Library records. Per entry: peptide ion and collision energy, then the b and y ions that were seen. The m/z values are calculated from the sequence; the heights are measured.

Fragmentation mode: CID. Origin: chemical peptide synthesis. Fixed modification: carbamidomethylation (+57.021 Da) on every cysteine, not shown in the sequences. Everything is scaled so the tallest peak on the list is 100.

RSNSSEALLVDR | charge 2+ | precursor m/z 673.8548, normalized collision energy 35
290.146 4 y2
358.183 4 b3
389.214 2 y3
423.209 4 b8 2+
502.298 6 y4
615.382 4 y5
661.290 27 b6
686.420 27 y6
732.327 12 b7
815.462 4 y7
845.411 27 b8
902.494 8 y8
958.495 25 b9
989.526 6 y9
1057.564 12 b10
1103.569 8 y10
1172.591 100 b11
1190.601 23 y11

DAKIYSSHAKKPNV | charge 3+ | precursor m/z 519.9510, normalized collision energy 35
315.166 3 b3
329.182 10 y3
397.238 7 y7 2+
428.250 16 b4
440.754 3 y8 2+
451.722 7 b8 2+
457.277 5 y4
484.270 9 y9 2+
487.241 100 b9 2+
565.801 52 y10 2+
585.372 10 y5
591.314 2 b5
615.336 3 b11 2+
622.343 74 y11 2+
656.409 16 y6
678.346 2 b6
686.391 26 y12 2+
721.909 3 y13 2+
765.378 3 b7

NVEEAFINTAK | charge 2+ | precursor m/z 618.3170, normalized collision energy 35
214.119 18 b2
218.150 1 y2
319.198 5 y3
343.161 11 b3
433.241 29 y4
472.204 14 b4
511.761 6 y9 2+
543.241 21 b5
546.325 21 y5
561.295 9 y10 2+
690.309 11 b6
693.393 35 y6
764.430 29 y7
803.393 17 b7
893.473 33 y8
917.436 5 b8
1018.484 2 b9
1022.515 100 y9
1089.521 3 b10

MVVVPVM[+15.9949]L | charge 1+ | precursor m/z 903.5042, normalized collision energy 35
279.137 5 y2
378.206 2 y3
429.253 3 b4
475.258 100 y4
526.306 2 b5
574.327 19 y5
625.374 6 b6
673.395 7 y6
772.410 13 b7

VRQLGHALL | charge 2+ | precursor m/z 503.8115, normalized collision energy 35
245.186 4 y2
346.204 20 b6 2+
381.722 82 b7 2+
438.264 100 b8 2+
453.282 2 y4
454.277 1 y8 2+
497.319 4 b4
554.341 4 b5
691.400 9 b6
762.437 9 b7